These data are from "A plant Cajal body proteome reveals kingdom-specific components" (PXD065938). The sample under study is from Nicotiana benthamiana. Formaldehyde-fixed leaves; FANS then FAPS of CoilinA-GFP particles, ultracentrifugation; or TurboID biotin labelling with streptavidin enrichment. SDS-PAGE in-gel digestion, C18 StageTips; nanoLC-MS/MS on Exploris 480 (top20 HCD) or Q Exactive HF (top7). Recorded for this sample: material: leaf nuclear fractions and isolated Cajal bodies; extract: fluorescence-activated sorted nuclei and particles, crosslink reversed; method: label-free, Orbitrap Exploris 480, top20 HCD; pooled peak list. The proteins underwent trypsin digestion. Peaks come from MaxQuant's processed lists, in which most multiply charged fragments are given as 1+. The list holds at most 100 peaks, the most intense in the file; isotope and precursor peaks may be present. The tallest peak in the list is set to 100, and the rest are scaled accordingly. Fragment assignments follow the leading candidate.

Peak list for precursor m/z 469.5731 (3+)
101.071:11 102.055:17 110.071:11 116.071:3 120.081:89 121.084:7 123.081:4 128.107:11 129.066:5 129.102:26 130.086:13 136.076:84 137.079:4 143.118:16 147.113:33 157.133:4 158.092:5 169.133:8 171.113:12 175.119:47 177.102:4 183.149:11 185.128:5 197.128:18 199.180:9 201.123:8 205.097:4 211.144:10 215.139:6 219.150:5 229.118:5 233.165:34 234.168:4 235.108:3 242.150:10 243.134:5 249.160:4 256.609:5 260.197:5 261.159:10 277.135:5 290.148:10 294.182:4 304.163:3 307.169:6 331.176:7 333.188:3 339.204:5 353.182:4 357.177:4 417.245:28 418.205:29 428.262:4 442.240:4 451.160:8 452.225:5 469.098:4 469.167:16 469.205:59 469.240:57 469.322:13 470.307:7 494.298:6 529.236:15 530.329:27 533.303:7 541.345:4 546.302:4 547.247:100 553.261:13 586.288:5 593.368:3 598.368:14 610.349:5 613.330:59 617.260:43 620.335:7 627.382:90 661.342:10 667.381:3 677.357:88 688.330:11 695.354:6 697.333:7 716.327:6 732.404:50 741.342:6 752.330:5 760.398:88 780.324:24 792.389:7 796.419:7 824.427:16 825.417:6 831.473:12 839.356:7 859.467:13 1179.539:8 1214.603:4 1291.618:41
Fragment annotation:
175.119  y1
304.163  y2
417.245  y3
530.329  y4
627.382  y5
617.260  b5
780.324  b6
158.092  y1-NH3
1214.603  y10-CH4SO
553.261  b5-CH4SO
716.327  b6-CH4SO
752.330  a6
102.055  imm E
136.076  imm Y
137.079  imm Y iso1
Suggested sequence: KPDEM(+15.99)YPLLER, 75% / KP(+15.99)DEMYPLLER, 20%
Localization is not certain.